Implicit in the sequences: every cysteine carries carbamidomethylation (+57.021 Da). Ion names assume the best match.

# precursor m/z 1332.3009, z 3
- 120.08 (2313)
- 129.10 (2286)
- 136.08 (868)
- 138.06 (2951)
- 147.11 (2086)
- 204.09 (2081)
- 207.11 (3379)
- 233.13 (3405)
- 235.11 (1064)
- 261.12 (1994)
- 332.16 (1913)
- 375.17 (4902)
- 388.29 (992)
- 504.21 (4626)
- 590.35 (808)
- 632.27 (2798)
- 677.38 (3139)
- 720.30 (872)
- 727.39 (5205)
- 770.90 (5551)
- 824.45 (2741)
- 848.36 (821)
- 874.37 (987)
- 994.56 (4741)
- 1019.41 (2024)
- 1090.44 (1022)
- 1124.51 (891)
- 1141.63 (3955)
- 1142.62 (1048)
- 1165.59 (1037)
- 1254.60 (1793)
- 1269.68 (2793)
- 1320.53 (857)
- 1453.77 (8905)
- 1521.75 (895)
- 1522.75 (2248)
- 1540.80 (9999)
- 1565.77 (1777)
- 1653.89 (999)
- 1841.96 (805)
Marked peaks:
- 147.11: y1
- 388.29: y3
- 590.35: y5
- 677.38: y6
- 824.45: y7
- 994.56: y9
- 1141.63: y10
- 1269.68: y12
- 1453.77: y14
- 727.39: y14 2+
- 1540.80: y15
- 770.90: y15 2+
- 1653.89: y16
- 1841.96: y18
- 1521.75: y31 2+
- 235.11: b2
- 332.16: b3
- 129.10: y1-H2O
- 720.30: b6-H2O
- 848.36: b7-H2O
- 207.11: a2
- 233.13: internal PY-CO
- 261.12: internal PY
- 375.17: internal PYN
- 504.21: internal PYNE
- 632.27: internal PYNEQ
- 120.08: Imm-F
- 136.08: Imm-Y
Peptide call: SFPYNEQSGGGEATELGQEATSTISPSGAFGLFSSDLKK
Certainty: 0.90
Modified residues: none
Monoisotopic mass: 3993.8756 Da
Cleavages seen: 15 of 38
Source protein: AP-3 complex subunit beta-1 (AP3B1, O00203)
Location: 5-43
Organism: Homo sapiens
Residues the ladder does not order: S1-F2, Y4-S8, G9-T21, S22-T23, P26-S27, G28-A29, G31-L32, S35-D36, L37-K38

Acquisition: The sample was taken from Homo sapiens. Fragmentation | HCD.